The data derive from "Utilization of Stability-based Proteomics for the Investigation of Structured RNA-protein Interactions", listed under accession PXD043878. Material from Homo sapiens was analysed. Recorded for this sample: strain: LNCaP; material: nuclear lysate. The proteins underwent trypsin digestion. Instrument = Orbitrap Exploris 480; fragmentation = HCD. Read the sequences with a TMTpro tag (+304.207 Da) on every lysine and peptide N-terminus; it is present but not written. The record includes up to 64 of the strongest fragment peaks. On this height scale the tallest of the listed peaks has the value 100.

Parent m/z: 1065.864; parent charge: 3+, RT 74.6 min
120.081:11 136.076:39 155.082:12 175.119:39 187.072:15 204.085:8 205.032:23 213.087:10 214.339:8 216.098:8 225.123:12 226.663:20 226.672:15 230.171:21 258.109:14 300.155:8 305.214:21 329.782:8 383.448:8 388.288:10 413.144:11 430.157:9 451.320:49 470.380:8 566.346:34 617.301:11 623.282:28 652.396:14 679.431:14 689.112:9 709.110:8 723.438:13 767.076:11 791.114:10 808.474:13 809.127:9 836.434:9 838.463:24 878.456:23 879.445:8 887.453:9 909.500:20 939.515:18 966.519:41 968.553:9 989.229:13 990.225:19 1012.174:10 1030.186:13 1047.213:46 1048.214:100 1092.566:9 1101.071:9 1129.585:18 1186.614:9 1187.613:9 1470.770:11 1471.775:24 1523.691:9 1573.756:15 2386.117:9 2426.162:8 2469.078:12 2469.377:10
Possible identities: {"SFLADAGYGEQELDANSALMELDK": "very strong, 99%"}
Mods: only the fixed ones
Explained intensity: 34%
Backbone bonds with an ion: 12 of 23
Protein match: Integrator complex subunit 7 (INTS7, Q9NVH2)
Residues: 8-31
Organism: Homo sapiens
Residues the ladder does not order: S1-L3, E10-L19
Fragment matches:
- 451.320: y1 +K
- 566.346: y2 +D
- 679.431: y3 +L
- 808.474: y4 +E
- 939.515: y5 +M
- 652.396: b3 +SFL
- 723.438: b4 +A
- 838.463: b5 +D
- 909.500: b6 +A
- 966.519: b7 +G
- 1129.585: b8 +Y
- 1186.614: b9 +G
- 258.109: ADA internal
- 300.155: LAD internal
- 120.081: F immonium
- 136.076: Y immonium
- 305.214: tag ion
- 1187.613: b9 isotope